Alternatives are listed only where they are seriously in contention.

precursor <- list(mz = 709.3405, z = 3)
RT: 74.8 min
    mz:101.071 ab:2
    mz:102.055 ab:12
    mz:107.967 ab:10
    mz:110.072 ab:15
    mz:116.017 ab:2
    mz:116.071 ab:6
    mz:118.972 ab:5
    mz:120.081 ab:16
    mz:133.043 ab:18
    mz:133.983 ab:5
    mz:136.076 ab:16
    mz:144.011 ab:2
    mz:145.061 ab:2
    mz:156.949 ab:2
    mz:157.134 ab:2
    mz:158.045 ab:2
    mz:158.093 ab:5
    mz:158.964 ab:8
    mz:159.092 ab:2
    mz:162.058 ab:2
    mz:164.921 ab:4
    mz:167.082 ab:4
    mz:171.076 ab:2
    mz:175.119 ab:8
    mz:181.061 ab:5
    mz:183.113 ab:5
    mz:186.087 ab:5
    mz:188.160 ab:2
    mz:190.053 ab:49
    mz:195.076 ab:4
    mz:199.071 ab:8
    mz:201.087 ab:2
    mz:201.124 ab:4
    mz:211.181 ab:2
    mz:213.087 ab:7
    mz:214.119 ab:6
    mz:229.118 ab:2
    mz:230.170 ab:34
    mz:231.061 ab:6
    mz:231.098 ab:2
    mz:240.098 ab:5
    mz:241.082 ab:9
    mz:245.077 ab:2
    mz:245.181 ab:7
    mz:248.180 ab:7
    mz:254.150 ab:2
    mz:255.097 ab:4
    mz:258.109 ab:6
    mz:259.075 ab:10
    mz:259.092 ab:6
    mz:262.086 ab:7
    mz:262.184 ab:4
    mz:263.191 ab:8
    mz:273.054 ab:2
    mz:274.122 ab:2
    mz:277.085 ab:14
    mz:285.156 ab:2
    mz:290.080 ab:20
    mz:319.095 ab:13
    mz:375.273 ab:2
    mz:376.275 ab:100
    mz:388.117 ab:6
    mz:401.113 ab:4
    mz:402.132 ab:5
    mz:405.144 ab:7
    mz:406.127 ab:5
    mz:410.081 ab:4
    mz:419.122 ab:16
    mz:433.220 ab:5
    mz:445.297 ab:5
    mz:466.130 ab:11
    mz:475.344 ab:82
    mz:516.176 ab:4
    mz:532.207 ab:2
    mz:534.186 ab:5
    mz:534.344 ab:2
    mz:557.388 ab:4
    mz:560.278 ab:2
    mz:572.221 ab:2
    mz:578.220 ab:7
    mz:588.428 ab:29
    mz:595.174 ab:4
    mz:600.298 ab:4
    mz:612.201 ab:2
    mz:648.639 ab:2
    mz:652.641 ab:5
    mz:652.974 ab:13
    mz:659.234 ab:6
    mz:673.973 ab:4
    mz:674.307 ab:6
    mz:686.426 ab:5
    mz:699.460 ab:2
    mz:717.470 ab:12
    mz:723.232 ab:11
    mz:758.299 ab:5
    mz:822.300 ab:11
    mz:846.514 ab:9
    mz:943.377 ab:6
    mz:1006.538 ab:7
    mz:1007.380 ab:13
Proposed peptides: {"(+42.01)-M(+15.99)EM(+15.99)EQVNALC(+57.02)EELVK(+229.16)": 0.90}
Mass error: +2.5 ppm; Intensity explained: 68%; Backbone bonds with an ion: 13 of 14; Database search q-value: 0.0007; From protein: Exportin-5 (Xpo5, Q924C1); Protein positions: 1-15; Protein's organism: Mus musculus
Ion assignments: 376.275 [y1], 475.344 [y2], 190.053 [b1], 230.170 [tag ion], 588.428 [y3], 290.080 [int C(+57.02)E], 133.043 [imm C(cam)], 419.122 [int C(+57.02)EE], 277.085 [int EM(+15.99)], 1007.380 [b8], 319.095 [b2], 102.055 [imm E], 717.470 [y4], 822.300 [b6], 466.130 [b3], 723.232 [b5], 259.075 [int EM(+15.99)-H2O], 846.514 [y5], 241.082 [int EE-H2O], 262.086 [int C(+57.02)E-CO], 405.144 [int M(+15.99)EQ], 1006.538 [y6], 259.092 [int EE], 388.117 [int EM(+15.99)E-H2O], 943.377 [b8-CH4SO], 659.234 [b5-CH4SO], 214.119 [int VN], 258.109 [int EQ], 158.093 [int NA-CO], 402.132 [b3-CH4SO], 406.127 [int EM(+15.99)E], 240.098 [int EQ-H2O], 758.299 [b6-CH4SO], 186.087 [int NA], 534.186 [int EM(+15.99)EQ], 401.113 [int C(+57.02)EE-H2O], 595.174 [b4], 255.097 [b2-CH4SO], 101.071 [imm Q], 274.122 [int LC(+57.02)], 162.058 [a1], 532.207 [int LC(+57.02)EE], 285.156 [int VNA], 699.460 [y4-H2O], 231.098 [int EE-CO]

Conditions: This one is from Mus musculus. The sample: material: CD4+ T cell blasts; extract: streptavidin affinity purification; mixed: p110δ-AviTag vs control pull-down, unstimulated vs TCR-stimulated. The proteins were cleaved with trypsin. These are HCD spectra acquired on Q Exactive Plus.